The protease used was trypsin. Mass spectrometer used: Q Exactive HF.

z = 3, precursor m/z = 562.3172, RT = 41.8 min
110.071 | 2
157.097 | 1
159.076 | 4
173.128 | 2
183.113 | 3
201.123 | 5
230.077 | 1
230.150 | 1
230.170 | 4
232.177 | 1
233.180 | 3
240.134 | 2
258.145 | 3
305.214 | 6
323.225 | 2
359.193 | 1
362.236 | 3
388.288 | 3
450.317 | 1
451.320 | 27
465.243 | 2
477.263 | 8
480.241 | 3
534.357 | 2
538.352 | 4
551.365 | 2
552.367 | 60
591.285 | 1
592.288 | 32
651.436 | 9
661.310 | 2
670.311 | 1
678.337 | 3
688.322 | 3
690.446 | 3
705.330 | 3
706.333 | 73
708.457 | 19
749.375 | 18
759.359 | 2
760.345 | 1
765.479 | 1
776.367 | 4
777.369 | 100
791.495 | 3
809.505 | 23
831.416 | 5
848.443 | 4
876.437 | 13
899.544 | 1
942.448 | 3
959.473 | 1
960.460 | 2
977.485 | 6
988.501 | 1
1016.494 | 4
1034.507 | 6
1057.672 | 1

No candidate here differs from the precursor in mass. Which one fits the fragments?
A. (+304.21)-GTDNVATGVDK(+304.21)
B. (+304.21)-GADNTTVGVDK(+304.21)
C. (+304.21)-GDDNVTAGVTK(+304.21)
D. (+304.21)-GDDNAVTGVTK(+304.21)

Choose D, (+304.21)-GDDNAVTGVTK(+304.21).

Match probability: 0.99
Labelled peaks:
157.10,internal-GV
159.08,internal-TG
173.13,internal-VT-28
183.11,internal-VT-18
201.12,internal-VT
230.08,internal-DN
240.13,internal-VTG-18
258.15,internal-VTG
305.21,whole tag
359.19,internal-TGVT
362.24,b1
451.32,y1
477.26,b2
534.36,y2-18
552.37,y2
592.29,b3
651.44,y3
678.34,a4
688.32,b4-18
690.45,y4-18
706.33,b4
708.46,y4
749.38,a5
759.36,b5-18
760.35,b5-17
777.37,b5
791.50,y5-18
809.51,y5
848.44,a6
876.44,b6
959.47,b7-18
960.46,b7-17
977.49,b7
1016.49,b8-18
1034.51,b8